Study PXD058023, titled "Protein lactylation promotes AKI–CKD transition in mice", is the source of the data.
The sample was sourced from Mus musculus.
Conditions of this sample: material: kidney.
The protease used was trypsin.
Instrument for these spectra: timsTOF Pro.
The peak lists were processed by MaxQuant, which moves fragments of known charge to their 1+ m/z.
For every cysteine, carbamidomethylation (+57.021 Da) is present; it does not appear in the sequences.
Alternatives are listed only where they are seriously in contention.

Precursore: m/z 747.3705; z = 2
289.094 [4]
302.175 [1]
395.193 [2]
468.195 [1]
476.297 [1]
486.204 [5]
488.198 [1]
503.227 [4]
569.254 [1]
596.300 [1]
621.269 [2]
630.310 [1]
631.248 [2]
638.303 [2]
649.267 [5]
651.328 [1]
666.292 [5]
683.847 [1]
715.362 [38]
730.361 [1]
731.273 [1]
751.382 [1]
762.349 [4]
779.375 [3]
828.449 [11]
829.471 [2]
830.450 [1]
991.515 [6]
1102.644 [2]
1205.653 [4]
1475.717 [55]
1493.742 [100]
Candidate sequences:
#1 QCK(hib)YLPENDLK | 40%
Peak labels: 289.094: b2 | 486.204: b3-NH3 | 503.227: b3 | 569.254: int. PENDL | 649.267: b4-NH3 | 666.292: b4 | 715.362: y6 | 751.382: a5 | 762.349: b5-NH3 | 779.375: b5 | 828.449: y7 | 991.515: y8 | 1205.653: y9